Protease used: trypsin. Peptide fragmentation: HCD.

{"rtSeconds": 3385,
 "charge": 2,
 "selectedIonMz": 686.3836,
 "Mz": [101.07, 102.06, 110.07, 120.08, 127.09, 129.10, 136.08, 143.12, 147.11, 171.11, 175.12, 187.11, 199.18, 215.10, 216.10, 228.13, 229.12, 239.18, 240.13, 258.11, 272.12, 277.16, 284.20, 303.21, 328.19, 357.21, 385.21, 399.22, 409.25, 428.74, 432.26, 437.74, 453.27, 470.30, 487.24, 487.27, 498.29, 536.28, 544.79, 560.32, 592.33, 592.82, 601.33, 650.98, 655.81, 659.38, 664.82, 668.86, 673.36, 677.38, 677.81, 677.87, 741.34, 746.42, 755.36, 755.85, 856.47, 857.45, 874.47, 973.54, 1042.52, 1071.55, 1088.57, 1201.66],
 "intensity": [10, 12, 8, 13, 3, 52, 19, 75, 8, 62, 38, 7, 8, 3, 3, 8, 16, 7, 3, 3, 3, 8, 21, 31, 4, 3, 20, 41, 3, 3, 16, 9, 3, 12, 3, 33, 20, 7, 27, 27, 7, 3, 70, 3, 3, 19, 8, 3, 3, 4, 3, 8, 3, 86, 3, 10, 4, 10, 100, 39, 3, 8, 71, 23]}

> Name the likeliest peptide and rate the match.
GILDVQSVQEKR
Match probability: 0.99
Other candidates: none

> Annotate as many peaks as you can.
101.07 -> immonium Q | 102.06 -> immonium E | 143.12 -> a2 | 171.11 -> b2 | 175.12 -> y1 | 187.11 -> int(SV) | 215.10 -> int(DV) | 216.10 -> int(QS) | 228.13 -> int(VQ) | 229.12 -> int(LD) | 258.11 -> int(QE) | 284.20 -> b3 | 303.21 -> y2 | 328.19 -> int(LDV) | 399.22 -> b4 | 428.74 -> y7-H2O++ | 432.26 -> y3 | 437.74 -> y7++ | 470.30 -> a5 | 487.27 -> y8++ | 498.29 -> b5 | 536.28 -> y9-NH3++ | 544.79 -> y9++ | 560.32 -> y4 | 592.33 -> y10-H2O++ | 592.82 -> y10-NH3++ | 601.33 -> y10++ | 659.38 -> y5 | 677.38 -> prec-H2O++ | 677.87 -> prec-NH3++ | 746.42 -> y6 | 856.47 -> y7-H2O | 857.45 -> y7-NH3 | 874.47 -> y7 | 973.54 -> y8 | 1071.55 -> y9-NH3 | 1088.57 -> y9 | 1201.66 -> y10

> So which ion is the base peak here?
The ion observed at m/z 874.47 is y7. It represents the last 7 residues (QSVQEKR), charge 1+.

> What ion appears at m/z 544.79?
Peak at m/z 544.79, assigned y9++: the last 9 residues (DVQSVQEKR), charge 2+.